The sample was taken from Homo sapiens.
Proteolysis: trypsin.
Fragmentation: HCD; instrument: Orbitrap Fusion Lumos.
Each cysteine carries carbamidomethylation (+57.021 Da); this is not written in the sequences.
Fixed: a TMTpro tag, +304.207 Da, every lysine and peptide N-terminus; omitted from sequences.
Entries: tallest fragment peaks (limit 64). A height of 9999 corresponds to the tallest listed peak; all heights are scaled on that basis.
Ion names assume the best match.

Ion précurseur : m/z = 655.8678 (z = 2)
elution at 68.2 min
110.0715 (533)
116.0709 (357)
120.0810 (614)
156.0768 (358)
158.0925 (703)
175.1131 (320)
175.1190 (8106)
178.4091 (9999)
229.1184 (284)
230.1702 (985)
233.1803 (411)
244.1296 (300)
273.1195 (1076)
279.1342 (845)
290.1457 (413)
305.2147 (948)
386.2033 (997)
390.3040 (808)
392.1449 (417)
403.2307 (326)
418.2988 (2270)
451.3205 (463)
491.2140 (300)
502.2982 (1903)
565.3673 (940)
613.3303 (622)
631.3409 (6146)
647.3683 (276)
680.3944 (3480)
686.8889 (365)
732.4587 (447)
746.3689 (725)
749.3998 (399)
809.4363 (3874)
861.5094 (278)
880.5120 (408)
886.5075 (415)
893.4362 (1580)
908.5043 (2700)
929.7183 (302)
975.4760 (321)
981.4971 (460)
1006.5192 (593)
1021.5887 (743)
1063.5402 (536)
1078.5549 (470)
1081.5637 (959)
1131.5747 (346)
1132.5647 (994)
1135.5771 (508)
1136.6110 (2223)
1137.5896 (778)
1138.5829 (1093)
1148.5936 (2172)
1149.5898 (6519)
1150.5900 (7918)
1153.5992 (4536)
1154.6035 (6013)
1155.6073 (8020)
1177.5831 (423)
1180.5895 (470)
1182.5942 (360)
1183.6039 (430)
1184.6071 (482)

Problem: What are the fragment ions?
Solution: 175.1190 [y1+ +R], 290.1457 [y2+ +D], 403.2307 [y3+ +L], 502.2982 [y4+ +V], 631.3409 [y5+ +E], 746.3689 [y6+ +D], 893.4362 [y7+ +F], 418.2988 [b1+ +L], 565.3673 [b2+ +F], 680.3944 [b3+ +D], 809.4363 [b4+ +E], 908.5043 [b5+ +V], 1021.5887 [b6+ +L], 1136.6110 [b7+ +D], 158.0925 [y1-NH3+], 273.1195 [y2-NH3+], 386.2033 [y3-NH3+], 613.3303 [y5-H2O+], 390.3040 [a1+], 880.5120 [a5+], 392.1449 [int FDE], 491.2140 [int FDEV], 120.0810 [Imm-F], 305.2147 [intact tag]

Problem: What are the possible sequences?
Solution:
1. LFDEVLDR [confident, 99%]

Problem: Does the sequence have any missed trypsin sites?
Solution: It has none.

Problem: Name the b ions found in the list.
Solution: b1, b2, b3, b4, b5, b6 and b7.

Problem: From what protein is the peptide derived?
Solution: Ubiquitin thioesterase ZRANB1 (ZRANB1, Q9UGI0), residues 398 to 405.

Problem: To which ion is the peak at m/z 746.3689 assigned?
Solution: The peak at m/z 746.3689 belongs to y6+, i.e. the last 6 residues (DEVLDR), charge 1+.